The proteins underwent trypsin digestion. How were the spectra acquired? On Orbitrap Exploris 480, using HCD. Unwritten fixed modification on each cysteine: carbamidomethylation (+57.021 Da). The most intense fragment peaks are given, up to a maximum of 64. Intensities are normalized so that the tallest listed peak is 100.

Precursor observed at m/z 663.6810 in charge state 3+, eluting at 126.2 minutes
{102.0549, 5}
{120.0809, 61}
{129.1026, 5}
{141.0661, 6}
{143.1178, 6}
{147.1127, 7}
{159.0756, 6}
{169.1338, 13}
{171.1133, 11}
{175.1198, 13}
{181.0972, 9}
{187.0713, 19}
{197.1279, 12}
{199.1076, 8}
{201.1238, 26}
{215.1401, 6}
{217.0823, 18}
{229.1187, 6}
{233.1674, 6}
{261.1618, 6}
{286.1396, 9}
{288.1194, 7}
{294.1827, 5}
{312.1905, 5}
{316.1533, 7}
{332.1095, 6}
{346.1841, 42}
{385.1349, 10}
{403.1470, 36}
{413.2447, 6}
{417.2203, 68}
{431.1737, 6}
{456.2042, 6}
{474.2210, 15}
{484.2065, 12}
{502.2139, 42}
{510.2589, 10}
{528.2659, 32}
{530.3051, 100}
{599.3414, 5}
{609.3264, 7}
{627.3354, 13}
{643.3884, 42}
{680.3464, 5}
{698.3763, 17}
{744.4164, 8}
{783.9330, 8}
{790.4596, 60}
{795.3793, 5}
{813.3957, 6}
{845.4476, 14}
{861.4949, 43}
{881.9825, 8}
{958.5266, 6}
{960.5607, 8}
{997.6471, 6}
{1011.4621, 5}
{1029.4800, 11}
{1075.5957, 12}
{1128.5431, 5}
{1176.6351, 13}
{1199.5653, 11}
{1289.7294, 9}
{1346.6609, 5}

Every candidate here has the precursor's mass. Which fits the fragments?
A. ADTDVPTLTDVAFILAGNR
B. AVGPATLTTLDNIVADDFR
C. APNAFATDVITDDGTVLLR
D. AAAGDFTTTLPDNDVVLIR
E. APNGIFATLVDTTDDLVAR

A, sequence ADTDVPTLTDVAFILAGNR. For the b and y ions, the match counts are 21 for A, 2 for B, 1 for C, 1 for D and 2 for E.

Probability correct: 99%
Peak assignments: y_5 530.3051 | y_4 417.2203 | immonium F 120.0809 | y_7 790.4596 | y_8 861.4949 | b_5 502.2139 | y_6 643.3884 | y_3 346.1841 | b_4 403.1470 | internal PTLTD 528.2659 | b_2 187.0713 | internal DT 217.0823 | a_5 474.2210 | internal VP-CO 169.1338 | internal PTLTDV 627.3354 | y_11 1176.6351 | y_1 175.1198 | y_10 1075.5957 | internal VP 197.1279 | b_5-H2O 484.2065 | internal VA 171.1133 | b_12 1199.5653 | b_10 1029.4800 | b_4-H2O 385.1349 | internal PT-H2O 181.0972 | internal DVA 286.1396 | y_12 1289.7294 | internal PT 199.1076 | y_14^2 744.4164 | y_9 960.5607 | b_3 288.1194 | internal TDV 316.1533 | internal FI-CO 233.1674 | b_8 813.3957 | internal DTD 332.1095 | internal FI 261.1618 | internal TL 215.1401 | internal VA-CO 143.1178 | a_2 159.0756 | b_13 1346.6609 | b_11 1128.5431 | b_10-H2O 1011.4621 | internal PTL-H2O 294.1827 | internal PTL 312.1905 | b_8-H2O 795.3793